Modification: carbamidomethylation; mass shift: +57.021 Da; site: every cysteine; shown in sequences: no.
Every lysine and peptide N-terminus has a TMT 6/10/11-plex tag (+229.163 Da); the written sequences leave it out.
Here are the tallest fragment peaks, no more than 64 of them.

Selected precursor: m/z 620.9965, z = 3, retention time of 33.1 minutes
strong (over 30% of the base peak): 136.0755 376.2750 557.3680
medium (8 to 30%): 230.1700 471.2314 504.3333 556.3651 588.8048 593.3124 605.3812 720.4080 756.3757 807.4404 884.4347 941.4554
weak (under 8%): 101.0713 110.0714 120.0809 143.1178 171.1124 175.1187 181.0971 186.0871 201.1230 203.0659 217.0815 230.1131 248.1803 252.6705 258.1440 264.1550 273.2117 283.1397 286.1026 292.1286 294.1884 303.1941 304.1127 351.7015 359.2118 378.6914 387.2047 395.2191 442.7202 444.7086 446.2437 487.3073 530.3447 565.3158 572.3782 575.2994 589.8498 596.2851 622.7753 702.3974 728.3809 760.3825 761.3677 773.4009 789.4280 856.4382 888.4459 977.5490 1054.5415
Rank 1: ESFYQGLSDTQK
Match confidence: 99%
Mods: only the fixed ones | Formula: C77[13C]8H131N17[15N]2O27 | Mass error: +0.3 ppm | Explained intensity: 65% | Bonds covered: 11 of 11 | Organism: Oceanidesulfovibrio marinus | Neutral mass: 1859.968 Da
Interpreted peaks:
  101.07 immonium Q
  120.08 immonium F
  136.08 immonium Y
  143.12 internal GL-CO
  171.11 internal GL
  186.09 internal QG
  201.12 internal LS
  203.07 internal SD
  217.08 internal DT
  230.11 internal TQ
  230.17 intact tag
  252.67 y2²⁺
  258.14 internal GLS
  286.10 internal SDT-H2O
  292.13 internal YQ
  294.19 y3-H2O²⁺
  303.19 y3²⁺
  304.11 internal SDT
  351.70 y4-H2O²⁺
  359.21 b1
  376.28 y1
  395.22 y5-H2O²⁺
  446.24 b2
  487.31 y2-NH3
  504.33 y2
  565.32 a3
  575.30 b3-H2O
  593.31 b3
  605.38 y3
  702.40 y4-H2O
  720.41 y4
  728.38 a4
  756.38 b4
  789.43 y5-H2O
  807.44 y5
  856.44 a5
  884.43 b5
  941.46 b6
  977.55 y7
  1054.54 b7

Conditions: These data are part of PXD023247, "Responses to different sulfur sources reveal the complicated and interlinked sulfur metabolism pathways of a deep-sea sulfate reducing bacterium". Organism of origin: Oceanidesulfovibrio marinus. The sample: run type: fraction series; strain: CS1; material: cells. Proteolysis: trypsin. For these measurements the instrument was Q Exactive Plus and fragmentation was done by HCD.